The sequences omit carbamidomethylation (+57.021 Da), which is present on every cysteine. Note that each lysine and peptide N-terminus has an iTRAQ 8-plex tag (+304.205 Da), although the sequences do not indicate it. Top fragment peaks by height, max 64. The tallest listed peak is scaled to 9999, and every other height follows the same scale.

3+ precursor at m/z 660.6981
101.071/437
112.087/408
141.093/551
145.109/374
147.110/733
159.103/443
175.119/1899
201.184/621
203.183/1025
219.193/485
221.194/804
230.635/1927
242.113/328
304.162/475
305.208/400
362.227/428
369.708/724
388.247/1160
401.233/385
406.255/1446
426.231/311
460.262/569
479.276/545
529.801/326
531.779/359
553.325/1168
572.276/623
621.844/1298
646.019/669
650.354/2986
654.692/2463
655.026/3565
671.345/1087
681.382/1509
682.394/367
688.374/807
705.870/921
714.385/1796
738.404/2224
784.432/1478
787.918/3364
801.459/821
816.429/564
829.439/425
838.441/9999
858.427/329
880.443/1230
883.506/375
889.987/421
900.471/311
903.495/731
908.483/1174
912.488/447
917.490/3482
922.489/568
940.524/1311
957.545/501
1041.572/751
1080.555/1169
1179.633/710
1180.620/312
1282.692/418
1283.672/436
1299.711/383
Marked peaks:
175.119	y1 +R
304.162	y2 +E
460.262	y3 +R
230.635	y3^2+
688.374	y5 +VE
801.459	y6 +I
401.233	y6^2+
957.545	y8 +GV
479.276	y8^2+
529.801	y9^2+ +T
621.844	y11^2+ +P(ox)A
1299.711	y12 +G
650.354	y12^2+
714.385	y13^2+ +Q
787.918	y14^2+ +F
553.325	b2 +TF
681.382	b3 +Q
738.404	b4 +G
922.489	b6 +P(ox)A
1080.555	b8 +TG
1179.633	b9 +V
903.495	b14^2+
572.276	y4-17
671.345	y5-17
784.432	y6-17
883.506	y7-17
940.524	y8-17
1041.572	y9-17
705.870	y13-17^2+
654.692	precursor-18^3+
655.026	precursor-17^3+
242.113	int GP(ox)A
101.071	imm(Q)
112.087	imm(R-17)
Candidate: TFQGP(ox)ATGVIVERER (fair, 75%)
Measured neutral mass: 1979.072 Da

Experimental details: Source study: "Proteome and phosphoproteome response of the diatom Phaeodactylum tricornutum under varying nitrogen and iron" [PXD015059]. The sample was prepared from Phaeodactylum tricornutum. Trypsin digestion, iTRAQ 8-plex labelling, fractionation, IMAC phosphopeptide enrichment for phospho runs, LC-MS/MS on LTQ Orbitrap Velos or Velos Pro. Experimental condition: material: cells. The proteins had been digested by trypsin. Instrument | LTQ Orbitrap Velos.